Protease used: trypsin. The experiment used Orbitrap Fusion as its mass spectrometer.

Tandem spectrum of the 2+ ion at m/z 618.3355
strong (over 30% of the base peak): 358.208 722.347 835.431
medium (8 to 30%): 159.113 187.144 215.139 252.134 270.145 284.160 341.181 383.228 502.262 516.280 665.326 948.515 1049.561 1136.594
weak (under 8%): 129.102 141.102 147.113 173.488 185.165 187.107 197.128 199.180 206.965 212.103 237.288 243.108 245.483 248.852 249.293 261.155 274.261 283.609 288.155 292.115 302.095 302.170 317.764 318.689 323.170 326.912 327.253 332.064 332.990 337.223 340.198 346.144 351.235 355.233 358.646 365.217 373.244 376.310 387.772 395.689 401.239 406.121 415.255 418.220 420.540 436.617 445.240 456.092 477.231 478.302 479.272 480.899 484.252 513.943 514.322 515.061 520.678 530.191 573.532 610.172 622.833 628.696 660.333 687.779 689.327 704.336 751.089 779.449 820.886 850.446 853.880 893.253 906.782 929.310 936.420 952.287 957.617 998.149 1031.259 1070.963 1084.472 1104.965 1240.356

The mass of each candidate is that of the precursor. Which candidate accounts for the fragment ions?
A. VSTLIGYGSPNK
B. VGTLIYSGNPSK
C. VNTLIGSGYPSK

VSTLIGYGSPNK, candidate A. The counts of b and y ions that match are 16 for A, 4 for B and 2 for C.

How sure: 99%
Fragment matches: y7 (722.35); y8 (835.43); y3 (358.21); b3-H2O (270.15); y9 (948.52); y6 (665.33); b4-H2O (383.23); y10 (1049.56); y5 (502.26); int TL-CO (187.14); y10-H2O++ (516.28); int STL-H2O (284.16); a2 (159.11); y11 (1136.59); y3-NH3 (341.18); int TL (215.14); b4 (401.24); int STLI (415.26); y7-H2O (704.34); b2 (187.11); b3 (288.16); a4 (373.24); y4 (445.24); int PN (212.10); int TL-H2O (197.13); y2 (261.16); y1-H2O (129.10); y1 (147.11); y5-H2O (484.25); b5 (514.32); int STL (302.17); y3-H2O (340.20); y8++ (418.22)